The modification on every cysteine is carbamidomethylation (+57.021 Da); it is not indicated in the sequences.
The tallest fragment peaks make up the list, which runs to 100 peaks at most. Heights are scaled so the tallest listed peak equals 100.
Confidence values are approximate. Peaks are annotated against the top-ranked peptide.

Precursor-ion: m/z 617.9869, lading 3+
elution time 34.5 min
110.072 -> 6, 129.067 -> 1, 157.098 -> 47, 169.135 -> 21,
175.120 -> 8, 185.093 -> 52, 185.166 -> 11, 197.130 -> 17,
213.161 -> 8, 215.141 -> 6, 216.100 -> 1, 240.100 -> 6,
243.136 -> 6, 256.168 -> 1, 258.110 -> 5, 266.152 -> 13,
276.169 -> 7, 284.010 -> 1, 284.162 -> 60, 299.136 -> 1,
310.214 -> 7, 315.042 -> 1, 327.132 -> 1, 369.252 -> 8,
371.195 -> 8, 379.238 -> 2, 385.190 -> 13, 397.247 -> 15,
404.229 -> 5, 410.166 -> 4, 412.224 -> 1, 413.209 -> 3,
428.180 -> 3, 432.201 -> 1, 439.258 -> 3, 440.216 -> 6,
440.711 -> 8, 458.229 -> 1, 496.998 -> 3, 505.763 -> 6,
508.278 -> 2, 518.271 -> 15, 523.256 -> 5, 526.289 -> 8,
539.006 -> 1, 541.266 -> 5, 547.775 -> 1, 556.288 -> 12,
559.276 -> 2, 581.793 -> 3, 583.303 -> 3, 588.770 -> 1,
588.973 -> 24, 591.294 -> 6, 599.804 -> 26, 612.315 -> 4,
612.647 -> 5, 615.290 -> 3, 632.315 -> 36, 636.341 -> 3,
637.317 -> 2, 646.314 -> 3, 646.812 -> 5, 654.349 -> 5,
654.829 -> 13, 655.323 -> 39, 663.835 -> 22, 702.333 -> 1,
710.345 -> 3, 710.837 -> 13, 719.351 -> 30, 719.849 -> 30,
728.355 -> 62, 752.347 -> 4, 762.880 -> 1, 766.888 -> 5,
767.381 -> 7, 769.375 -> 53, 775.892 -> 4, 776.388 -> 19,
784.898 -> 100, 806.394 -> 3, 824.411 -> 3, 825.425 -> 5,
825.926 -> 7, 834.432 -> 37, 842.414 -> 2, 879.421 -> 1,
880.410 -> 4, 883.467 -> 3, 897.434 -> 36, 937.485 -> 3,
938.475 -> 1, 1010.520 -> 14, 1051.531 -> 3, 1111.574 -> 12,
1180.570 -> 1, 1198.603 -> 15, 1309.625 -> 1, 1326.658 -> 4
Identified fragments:
m/z 175.120: y1 +R
m/z 276.169: y2 +T
m/z 404.229: y3 +Q
m/z 518.271: y4 +N
m/z 632.315: y5 +N
m/z 769.375: y6 +H
m/z 385.190: y6^2
m/z 897.434: y7 +Q
m/z 1010.520: y8 +L
m/z 505.763: y8^2
m/z 1111.574: y9 +T
m/z 556.288: y9^2
m/z 1198.603: y10 +S
m/z 599.804: y10^2
m/z 1326.658: y11 +Q
m/z 663.835: y11^2
m/z 728.355: y12^2 +E
m/z 784.898: y13^2 +L
m/z 834.432: y14^2 +V
m/z 588.973: y15^3 +P
m/z 185.093: b2 +SP
m/z 284.162: b3 +V
m/z 397.247: b4 +L
m/z 526.289: b5 +E
m/z 654.349: b6 +Q
m/z 615.290: y5-NH3
m/z 752.347: y6-NH3
m/z 879.421: y7-H2O
m/z 880.410: y7-NH3
m/z 440.216: y7-H2O^2
m/z 440.711: y7-NH3^2
m/z 547.775: y9-NH3^2
m/z 591.294: y10-NH3^2
m/z 1309.625: y11-NH3
m/z 654.829: y11-H2O^2
m/z 655.323: y11-NH3^2
m/z 719.351: y12-H2O^2
m/z 719.849: y12-NH3^2
m/z 775.892: y13-H2O^2
m/z 776.388: y13-NH3^2
m/z 825.425: y14-H2O^2
m/z 825.926: y14-NH3^2
m/z 266.152: b3-H2O
m/z 379.238: b4-H2O
m/z 508.278: b5-H2O
m/z 636.341: b6-H2O
m/z 637.317: b6-NH3
m/z 157.098: a2
m/z 256.168: a3
m/z 369.252: a4
m/z 612.315: p-NH3^3
m/z 169.135: int. PV-CO
m/z 185.166: int. VL-CO
m/z 197.130: int. PV
m/z 213.161: int. VL
m/z 215.141: int. TL
m/z 216.100: int. QS
m/z 240.100: int. EQ-H2O
m/z 243.136: int. LE
m/z 258.110: int. EQ
m/z 310.214: int. PVL
m/z 371.195: int. LEQ
m/z 439.258: int. PVLE
m/z 458.229: int. LEQS
m/z 110.072: immonium H
m/z 612.647: p-NH3^3 M+1
Interpretation: SPVLEQSTLQHNNQTR, firm, 99%
Modifications: none
Molecular formula: C76H126N26O28
Monoisotopic mass: 1850.9235 Da
Source protein: DNA-(apurinic or apyrimidinic site) endonuclease 2 (APEX2, Q9UBZ4)
Residues: 349-364
Protein's organism: Homo sapiens
Observed mass: 1850.939 Da
Residues whose order the peaks leave open: none

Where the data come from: Source organism: Homo sapiens. Spectra were acquired by HCD fragmentation.